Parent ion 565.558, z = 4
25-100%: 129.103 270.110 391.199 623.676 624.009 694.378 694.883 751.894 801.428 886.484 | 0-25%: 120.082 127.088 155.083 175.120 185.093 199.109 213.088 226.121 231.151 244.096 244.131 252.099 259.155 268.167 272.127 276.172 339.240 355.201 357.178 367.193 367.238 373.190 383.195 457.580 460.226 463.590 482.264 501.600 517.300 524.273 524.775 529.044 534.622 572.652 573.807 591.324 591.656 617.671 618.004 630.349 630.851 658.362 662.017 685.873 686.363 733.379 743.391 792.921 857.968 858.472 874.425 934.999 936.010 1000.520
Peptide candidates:
1) FKDPGLVDQLVKADSEWRR (confidence 99%)
Modified residues: none
Chemical formula: C101H159N29O30
Theoretical neutral mass: 2258.1808 Da
Intensity explained: 78%
Protein: Serine--tRNA ligase, cytoplasmic (SARS1, P49591)
Location: 27-45
Observed mass: 2258.203 Da
Order not shown by the fragments: F1-K2, A13-D14, S15-E16, W17-R18
Matched peaks:
m/z 120.08: imm F
m/z 127.09: PG-CO internal
m/z 155.08: PG internal
m/z 175.12: y1
m/z 185.09: DP-CO internal
m/z 213.09: DP internal
m/z 244.10: DQ internal
m/z 244.13: KD internal
m/z 259.16: y3²⁺
m/z 268.17: PGL internal
m/z 270.11: DPG internal
m/z 276.17: b2
m/z 357.18: DQL internal
m/z 367.19: y5²⁺
m/z 367.24: PGLV internal
m/z 373.19: b3-H2O
m/z 383.20: DPGL internal
m/z 391.20: b3
m/z 460.23: y7²⁺
m/z 482.26: PGLVD internal
m/z 501.60: y12³⁺
m/z 517.30: y3
m/z 524.27: y8²⁺
m/z 524.78: y8²⁺ 13C
m/z 534.62: y13³⁺
m/z 573.81: y9²⁺
m/z 591.32: y15³⁺
m/z 623.68: y16³⁺
m/z 624.01: y16³⁺ 13C
m/z 630.35: y10²⁺
m/z 630.85: y10²⁺ 13C
m/z 658.36: b6
m/z 662.02: y17³⁺
m/z 685.87: y11-NH3²⁺
m/z 694.38: y11²⁺
m/z 694.88: y11²⁺ 13C
m/z 733.38: y5
m/z 751.89: y12²⁺
m/z 792.92: y13-NH3²⁺
m/z 801.43: y13²⁺
m/z 857.97: y14²⁺
m/z 858.47: y14²⁺ 13C
m/z 886.48: y15²⁺
m/z 935.00: y16²⁺
m/z 1000.52: b9

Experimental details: The sample comes from Homo sapiens. Digestion was done with trypsin. The spectra were recorded with HCD fragmentation.